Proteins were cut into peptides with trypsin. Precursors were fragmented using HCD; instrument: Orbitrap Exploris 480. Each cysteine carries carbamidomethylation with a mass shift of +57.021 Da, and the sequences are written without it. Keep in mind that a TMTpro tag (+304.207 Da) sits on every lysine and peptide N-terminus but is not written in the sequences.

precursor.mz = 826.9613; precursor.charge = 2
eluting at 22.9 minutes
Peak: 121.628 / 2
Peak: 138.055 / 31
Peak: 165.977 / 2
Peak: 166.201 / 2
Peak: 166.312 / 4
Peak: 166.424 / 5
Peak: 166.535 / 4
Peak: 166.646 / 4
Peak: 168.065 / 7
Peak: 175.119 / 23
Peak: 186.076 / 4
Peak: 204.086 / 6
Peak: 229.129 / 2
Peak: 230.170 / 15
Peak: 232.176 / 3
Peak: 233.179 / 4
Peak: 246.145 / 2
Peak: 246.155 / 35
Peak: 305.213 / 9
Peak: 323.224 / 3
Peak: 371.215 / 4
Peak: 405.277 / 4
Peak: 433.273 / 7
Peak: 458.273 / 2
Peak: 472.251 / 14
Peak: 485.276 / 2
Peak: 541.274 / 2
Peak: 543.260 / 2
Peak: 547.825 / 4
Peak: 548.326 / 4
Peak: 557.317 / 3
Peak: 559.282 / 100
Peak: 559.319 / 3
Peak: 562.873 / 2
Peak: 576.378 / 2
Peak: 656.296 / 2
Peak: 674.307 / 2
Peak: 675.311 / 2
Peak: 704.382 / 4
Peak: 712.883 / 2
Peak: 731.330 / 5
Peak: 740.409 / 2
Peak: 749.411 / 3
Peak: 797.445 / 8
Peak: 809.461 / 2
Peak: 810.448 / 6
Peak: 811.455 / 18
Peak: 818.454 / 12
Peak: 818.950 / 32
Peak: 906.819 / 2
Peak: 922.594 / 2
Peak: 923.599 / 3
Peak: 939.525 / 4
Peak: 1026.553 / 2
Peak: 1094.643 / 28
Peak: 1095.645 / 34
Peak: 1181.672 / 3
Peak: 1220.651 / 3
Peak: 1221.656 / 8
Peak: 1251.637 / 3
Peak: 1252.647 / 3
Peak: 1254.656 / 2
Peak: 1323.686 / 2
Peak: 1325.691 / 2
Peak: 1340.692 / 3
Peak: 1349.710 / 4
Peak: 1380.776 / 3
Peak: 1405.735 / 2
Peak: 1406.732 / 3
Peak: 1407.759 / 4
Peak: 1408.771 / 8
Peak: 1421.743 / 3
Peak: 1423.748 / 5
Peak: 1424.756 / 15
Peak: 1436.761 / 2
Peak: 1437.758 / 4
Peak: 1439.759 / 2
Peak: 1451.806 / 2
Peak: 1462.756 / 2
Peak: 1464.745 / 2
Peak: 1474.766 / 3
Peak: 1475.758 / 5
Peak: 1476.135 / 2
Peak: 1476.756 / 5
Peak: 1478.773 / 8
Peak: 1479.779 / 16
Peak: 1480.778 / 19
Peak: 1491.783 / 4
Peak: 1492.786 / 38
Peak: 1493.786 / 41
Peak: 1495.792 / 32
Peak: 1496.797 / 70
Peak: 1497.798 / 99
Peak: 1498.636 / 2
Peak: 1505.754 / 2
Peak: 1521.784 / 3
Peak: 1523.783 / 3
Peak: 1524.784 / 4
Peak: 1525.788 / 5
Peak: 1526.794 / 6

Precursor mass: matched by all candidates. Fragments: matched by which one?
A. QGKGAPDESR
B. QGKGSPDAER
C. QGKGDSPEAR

Option C. Matched fragment ions of the b and y series: 6 for A, 6 for B and 14 for C.

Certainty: very high
Ions assigned:
175.119: y1
229.129: y2-NH3
246.155: y2
305.213: whole tag
405.277: a1
433.273: b1
472.251: y4
541.274: y5-H2O
547.825: b5++
548.326: b5++ isotope
559.282: y5
656.296: y6-H2O
674.307: y6
704.382: b8++
731.330: y7
818.454: p-NH3++
922.594: b3
1094.643: b5
1095.645: b5 isotope
1181.672: b6
1220.651: y9
1407.759: b8